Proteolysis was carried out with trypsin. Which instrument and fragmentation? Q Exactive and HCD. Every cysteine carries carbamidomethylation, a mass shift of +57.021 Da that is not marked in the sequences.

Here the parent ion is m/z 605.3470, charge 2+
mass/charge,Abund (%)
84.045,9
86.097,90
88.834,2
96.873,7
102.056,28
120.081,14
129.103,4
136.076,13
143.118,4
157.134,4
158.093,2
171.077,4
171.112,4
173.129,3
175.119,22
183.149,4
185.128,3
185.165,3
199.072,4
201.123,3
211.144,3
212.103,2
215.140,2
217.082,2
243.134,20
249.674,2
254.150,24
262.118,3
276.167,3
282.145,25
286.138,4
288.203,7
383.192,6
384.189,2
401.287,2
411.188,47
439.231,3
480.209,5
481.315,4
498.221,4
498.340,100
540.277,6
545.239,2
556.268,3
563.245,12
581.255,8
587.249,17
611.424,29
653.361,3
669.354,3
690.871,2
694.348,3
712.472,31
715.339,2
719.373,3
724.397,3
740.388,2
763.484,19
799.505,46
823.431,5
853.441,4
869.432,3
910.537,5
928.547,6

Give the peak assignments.
y1: 175.119
y2: 288.203
y3: 401.287
y4: 498.340
y5: 611.424
y6: 712.472
y7: 799.505
y8: 928.547
b3: 282.145
b4: 411.188
b5: 498.221
y1-NH3: 158.093
y4-NH3: 481.315
y8-H2O: 910.537
b5-H2O: 480.209
b6-H2O: 581.255
b7-H2O: 694.348
a1: 84.045
a3: 254.150
a4: 383.192
int GL-CO: 143.118
int GL: 171.112
int LP-CO: 183.149
int ES-H2O: 199.072
int LP: 211.144
int TL: 215.140
int ES: 217.082
int LE: 243.134
imm L/I: 86.097
imm E: 102.056

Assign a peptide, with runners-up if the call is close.
(-17.03)-QGLESTLPLLR - 0.99

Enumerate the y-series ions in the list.
y1, y2, y3, y4, y5, y6, y7 and y8.

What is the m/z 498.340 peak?
The ion observed at m/z 498.340 is y4. It represents the last 4 residues (PLLR), charge 1+.